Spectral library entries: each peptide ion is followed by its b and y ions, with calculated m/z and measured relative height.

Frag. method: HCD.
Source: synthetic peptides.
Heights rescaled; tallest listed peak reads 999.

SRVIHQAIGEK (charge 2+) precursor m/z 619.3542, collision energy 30
```
147.11 [655] y_1
244.14 [67] b_2
276.16 [159] y_2
333.18 [999] y_3
361.21 [551] b_6++
396.73 [927] b_7++
446.26 [281] y_4
453.27 [283] b_8++
456.29 [230] b_4
481.78 [342] b_9++
517.30 [252] y_5
546.30 [706] b_10++
593.35 [351] b_5
645.36 [222] y_6
721.41 [355] b_6
782.42 [207] y_7
792.45 [476] b_7
905.53 [741] b_8
962.55 [261] b_9
1091.60 [431] b_10
```

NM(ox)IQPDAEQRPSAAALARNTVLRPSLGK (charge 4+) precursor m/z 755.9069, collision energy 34
```
147.11 [102] y_1
204.13 [63] y_2
262.09 [865] b_2
375.17 [193] b_3
501.30 [31] y_5
503.23 [42] b_4
702.75 [85] y_20+++
769.44 [404] y_22+++
807.78 [60] y_23+++
840.13 [999] y_24+++
882.82 [353] y_25+++
920.51 [466] y_26+++
```

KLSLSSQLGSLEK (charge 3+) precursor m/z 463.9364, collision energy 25
```
147.11 [46] y_1
238.64 [6] y_4++
242.19 [19] b_2
265.17 [14] b_5++
267.15 [14] y_5++
276.16 [52] y_2
308.69 [4] b_6++
323.69 [73] y_6++
329.22 [28] b_3
372.72 [35] b_7++
387.72 [20] y_7++
389.24 [47] y_3
429.26 [19] b_8++
431.24 [15] y_8++
442.30 [119] b_4
457.77 [2] b_9++
474.75 [1] y_9++
476.27 [95] y_4
501.28 [3] b_10++
529.33 [151] b_5
531.30 [1] y_10++
533.29 [999] y_5
616.37 [102] b_6
622.35 [3] b_12++
631.35 [4] y_12++
646.38 [542] y_6
744.43 [436] b_7
774.44 [42] y_7
857.51 [7] b_8
861.47 [14] y_8
914.53 [3] b_9
948.50 [6] y_9
1001.56 [2] b_10
```

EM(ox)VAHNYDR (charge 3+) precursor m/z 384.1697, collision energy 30
```
175.12 [404] y_1
277.09 [13] b_2
290.15 [155] y_2
352.66 [999] y_5++
388.18 [582] y_6++
437.71 [330] y_7++
453.21 [307] y_3
511.23 [15] y_8++
567.25 [838] y_4
704.31 [210] y_5
775.35 [111] y_6
```

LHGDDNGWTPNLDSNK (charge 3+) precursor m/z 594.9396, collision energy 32
```
147.11 [80] y_1
212.10 [135] b_4++
251.15 [278] b_2
261.16 [42] y_2
308.17 [30] b_3
326.64 [19] b_6++
348.19 [139] y_3
355.15 [15] b_7++
394.20 [422] y_7++
423.20 [46] b_4
444.72 [78] y_8++
448.19 [17] b_8++
463.21 [144] y_4
498.71 [14] b_9++
538.23 [64] b_5
576.30 [169] y_5
652.27 [47] b_6
690.34 [186] y_6
709.29 [404] b_7
761.83 [43] b_14++
787.39 [999] y_7
818.85 [26] b_15++
888.44 [230] y_8
895.37 [191] b_8
996.42 [56] b_9
1074.52 [15] y_9
```

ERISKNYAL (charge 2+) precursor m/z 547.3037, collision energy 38
```
132.10 [280] y_1
203.14 [303] y_2
286.15 [297] b_2
307.68 [40] b_5++
364.71 [471] b_6++
366.20 [22] y_3
399.24 [148] b_3
446.24 [354] b_7++
481.76 [146] b_8++
486.27 [398] b_4
608.34 [14] y_5
614.36 [999] b_5
695.37 [27] y_6
728.40 [770] b_6
891.47 [122] b_7
962.51 [52] b_8
```